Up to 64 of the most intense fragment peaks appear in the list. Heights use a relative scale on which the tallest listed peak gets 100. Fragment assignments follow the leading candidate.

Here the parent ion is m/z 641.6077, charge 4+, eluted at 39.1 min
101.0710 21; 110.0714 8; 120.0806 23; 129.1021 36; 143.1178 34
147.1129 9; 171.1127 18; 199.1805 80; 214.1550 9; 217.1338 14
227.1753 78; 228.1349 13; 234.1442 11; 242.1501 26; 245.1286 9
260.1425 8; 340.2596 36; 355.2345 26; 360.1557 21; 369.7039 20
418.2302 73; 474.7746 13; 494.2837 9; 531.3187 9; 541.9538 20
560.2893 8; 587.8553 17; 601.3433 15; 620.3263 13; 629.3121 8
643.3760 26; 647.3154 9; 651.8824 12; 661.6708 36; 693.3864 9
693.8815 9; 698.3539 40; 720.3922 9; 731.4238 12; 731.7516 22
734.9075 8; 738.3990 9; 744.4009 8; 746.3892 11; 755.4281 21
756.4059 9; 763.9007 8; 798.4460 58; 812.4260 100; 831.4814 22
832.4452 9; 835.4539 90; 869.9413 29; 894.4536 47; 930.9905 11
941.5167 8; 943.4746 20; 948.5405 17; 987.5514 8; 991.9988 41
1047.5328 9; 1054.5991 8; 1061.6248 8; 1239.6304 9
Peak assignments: {"y1+": 147.11, "y2+": 234.14, "y9+": 987.55, "y9++": 494.28, "y11++": 620.33, "y14++": 763.90, "y15++": 812.43, "y15+++": 541.95, "y16++": 869.94, "y17++": 943.47, "y17+++": 629.31, "y18++": 992.00, "y18+++": 661.67, "b2+": 227.18, "b3+": 340.26, "y1-H2O+": 129.10, "a2+": 199.18, "int. LIQ": 355.23, "int. PFD": 360.16, "immonium Q": 101.07, "immonium H": 110.07, "immonium F": 120.08}
Call: LILIQPFDPSTVHDIGRAINESK [0.90]
Molecular formula: C115H187N31O35
Precursor mass error: +8.2 ppm
Protein match: Ribosome-recycling factor (frr, B2UKL9)
Protein positions: 67-89
Taxon: Akkermansia muciniphila
Neutral mass: 2562.402 Da
Order not shown by the fragments: I4-Q5, S10-V12, H13-D14, I15-E21

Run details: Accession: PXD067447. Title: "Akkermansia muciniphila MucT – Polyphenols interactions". The sample is from Akkermansia muciniphila ATCC BAA-835. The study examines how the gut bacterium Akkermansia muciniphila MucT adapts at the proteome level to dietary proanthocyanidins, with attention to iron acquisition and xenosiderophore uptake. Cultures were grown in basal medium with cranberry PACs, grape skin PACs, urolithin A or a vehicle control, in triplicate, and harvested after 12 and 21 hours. Conditions of this sample: strain: MucT (ATCC BAA-835); material: cells; medium: basal medium; treatment: vehicle control; time: 21 h. Protein digestion was performed with trypsin. The spectra come from Orbitrap Exploris 480, and fragmentation was by HCD.